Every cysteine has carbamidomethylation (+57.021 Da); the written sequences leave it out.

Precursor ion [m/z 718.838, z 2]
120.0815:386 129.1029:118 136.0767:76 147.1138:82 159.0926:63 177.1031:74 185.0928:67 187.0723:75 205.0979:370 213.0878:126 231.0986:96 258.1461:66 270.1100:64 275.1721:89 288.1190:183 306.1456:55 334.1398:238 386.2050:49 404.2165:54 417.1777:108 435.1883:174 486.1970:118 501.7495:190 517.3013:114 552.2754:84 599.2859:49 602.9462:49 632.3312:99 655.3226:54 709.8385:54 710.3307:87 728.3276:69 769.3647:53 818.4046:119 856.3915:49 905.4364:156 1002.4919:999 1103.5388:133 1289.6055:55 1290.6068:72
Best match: FGETPSWDLEQK
Confidence: 99%
Formula: C65H93N15O22 | Theoretical neutral mass: 1435.6620 Da | Explained intensity: 95% | Protein match: Tetratricopeptide repeat protein 4 (TTC4, O95801) | Measured neutral mass: 1435.661 Da | Stretches of unproven order: none
Peak assignments: y1 147.1138, y2 275.1721, y3 404.2165, y4 517.3013, y5 632.3312, y6 818.4046, y7 905.4364, y8 1002.4919, y8^2 501.7495, y9 1103.5388, y9^2 552.2754, y11 1289.6055, b2 205.0979, b3 334.1398, b4 435.1883, y1-H2O 129.1029, y2-NH3 258.1461, y3-H2O 386.2050, b4-H2O 417.1777, a2 177.1031, a3 306.1456, precursor-H2O^2 709.8385, precursor-NH3^2 710.3307, int PS 185.0928, int GE 187.0723, int ET-H2O 213.0878, int ET 231.0986, int GET-H2O 270.1100, int GET 288.1190, int PSWD 486.1970, int PSWDL 599.2859, int PSWDLE 728.3276, imm. F 120.0815, imm. W 159.0926, y11 13C 1290.6068

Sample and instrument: Organism of origin: Homo sapiens. Method used for fragmentation: HCD.